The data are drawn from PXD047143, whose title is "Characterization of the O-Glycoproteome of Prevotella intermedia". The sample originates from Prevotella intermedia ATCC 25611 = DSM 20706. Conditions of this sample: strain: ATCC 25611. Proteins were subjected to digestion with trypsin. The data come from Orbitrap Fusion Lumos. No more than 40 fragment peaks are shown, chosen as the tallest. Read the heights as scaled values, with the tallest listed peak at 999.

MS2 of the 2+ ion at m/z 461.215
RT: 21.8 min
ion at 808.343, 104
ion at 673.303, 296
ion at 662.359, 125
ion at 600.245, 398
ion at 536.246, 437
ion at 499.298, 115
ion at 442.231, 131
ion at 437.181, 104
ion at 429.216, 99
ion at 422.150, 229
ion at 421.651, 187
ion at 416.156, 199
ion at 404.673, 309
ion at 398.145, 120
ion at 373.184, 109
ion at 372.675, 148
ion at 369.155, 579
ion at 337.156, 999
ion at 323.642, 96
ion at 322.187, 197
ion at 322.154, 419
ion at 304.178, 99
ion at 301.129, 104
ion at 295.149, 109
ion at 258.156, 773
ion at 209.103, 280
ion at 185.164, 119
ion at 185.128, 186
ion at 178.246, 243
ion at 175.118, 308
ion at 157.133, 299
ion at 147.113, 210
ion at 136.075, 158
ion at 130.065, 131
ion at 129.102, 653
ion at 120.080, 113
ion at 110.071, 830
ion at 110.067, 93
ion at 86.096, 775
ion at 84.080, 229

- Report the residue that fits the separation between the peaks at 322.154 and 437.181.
  That is a gap of 115.027, so it matches aspartate (D) (residue mass 115.027).

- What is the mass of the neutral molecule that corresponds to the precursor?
  920.415 Da, calculated as (m/z − 1.00728) × 2.

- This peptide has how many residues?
  It has 7 residues.

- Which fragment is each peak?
  - Imm-L/I, 86.096
- Imm-H, 110.071
- Imm-Y, 136.075
- a2, 157.133
- y1, 175.118
- b2, 185.128
- int AH, 209.103
- y2-CH4SO, 258.156
- int HY, 301.129
- b3-H2O, 304.178
- y2, 322.154
- b3, 322.187
- y5-CH4SO++, 337.156
- y5++, 369.155
- y6-CH4SO++, 372.675
- y3-CH4SO, 373.184
- y6++, 404.673
- int HYD, 416.156
- parent-CH4SO++, 429.216
- y3, 437.181
- y4-CH4SO, 536.246
- y4, 600.245
- y5-CH4SO, 673.303
- y6, 808.343

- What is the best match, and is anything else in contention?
  IAHYDM[Oxidation]R
Assignment confidence: 99%
Other contenders: -

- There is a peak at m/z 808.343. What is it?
  The peak at m/z 808.343 belongs to y6, i.e. the last 6 residues (AHYDMR), charge 1+.

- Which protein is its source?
  1-deoxy-D-xylulose-5-phosphate synthase (dxs, A0A2A6EHL3), residues 553 to 559.

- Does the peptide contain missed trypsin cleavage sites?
  No missed sites.

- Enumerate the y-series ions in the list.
  y1, y2, y3, y4, y5 and y6.